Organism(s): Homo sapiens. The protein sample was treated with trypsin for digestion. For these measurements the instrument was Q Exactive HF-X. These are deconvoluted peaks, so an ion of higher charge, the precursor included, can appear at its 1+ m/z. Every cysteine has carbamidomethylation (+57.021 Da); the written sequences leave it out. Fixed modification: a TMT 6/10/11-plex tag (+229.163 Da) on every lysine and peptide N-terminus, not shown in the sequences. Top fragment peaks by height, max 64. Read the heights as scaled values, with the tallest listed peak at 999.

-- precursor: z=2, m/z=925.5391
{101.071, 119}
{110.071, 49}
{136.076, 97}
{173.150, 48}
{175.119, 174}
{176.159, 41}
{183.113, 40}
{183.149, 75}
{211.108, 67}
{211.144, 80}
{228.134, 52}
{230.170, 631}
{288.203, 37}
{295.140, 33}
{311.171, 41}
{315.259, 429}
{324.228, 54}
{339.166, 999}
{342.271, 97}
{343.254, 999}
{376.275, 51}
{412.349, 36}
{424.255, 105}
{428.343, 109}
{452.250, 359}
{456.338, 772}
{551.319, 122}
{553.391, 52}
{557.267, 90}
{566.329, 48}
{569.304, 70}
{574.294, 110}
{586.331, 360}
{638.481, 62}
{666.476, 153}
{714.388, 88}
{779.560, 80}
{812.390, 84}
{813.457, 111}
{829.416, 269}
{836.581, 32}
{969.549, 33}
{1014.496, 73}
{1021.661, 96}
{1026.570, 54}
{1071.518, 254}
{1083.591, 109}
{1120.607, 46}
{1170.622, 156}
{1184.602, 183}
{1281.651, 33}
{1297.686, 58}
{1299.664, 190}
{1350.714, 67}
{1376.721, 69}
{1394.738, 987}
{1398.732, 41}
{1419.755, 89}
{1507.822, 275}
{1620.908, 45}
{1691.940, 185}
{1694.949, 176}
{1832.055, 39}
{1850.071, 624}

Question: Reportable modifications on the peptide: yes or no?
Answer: No, none to report.

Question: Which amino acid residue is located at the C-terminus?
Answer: Arginine, symbol R.

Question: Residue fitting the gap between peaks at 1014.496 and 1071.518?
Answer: That is a gap of 57.022, so it matches glycine (G) (residue mass 57.021).

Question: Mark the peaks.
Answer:
101.07: Imm-Q
175.12: y1
183.15: LP-28 internal
211.14: LP internal
228.13: LGG internal
230.17: tag ion
315.26: a1
324.23: LPI internal
343.25: b1
428.34: a2
456.34: b2
553.39: b3
557.27: y5-17
566.33: PILGGQ internal
574.29: y5
638.48: a4
666.48: b4
779.56: b5
812.39: y8-17
829.42: y8
836.58: b6
1014.50: y10
1021.66: b8
1071.52: y11
1184.60: y12
1297.69: y13
1376.72: y14-18
1394.74: y14
1507.82: y15
1850.07: p

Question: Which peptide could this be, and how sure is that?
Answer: ILPILGGQPGTPSQSR
Conf.: high, 99%
Also possible: none in contention

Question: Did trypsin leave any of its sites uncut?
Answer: The peptide contains none.

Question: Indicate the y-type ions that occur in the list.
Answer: y1, y5, y8, y10, y11, y12, y13, y14 and y15.

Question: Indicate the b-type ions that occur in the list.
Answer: b1, b2, b3, b4, b5, b6 and b8.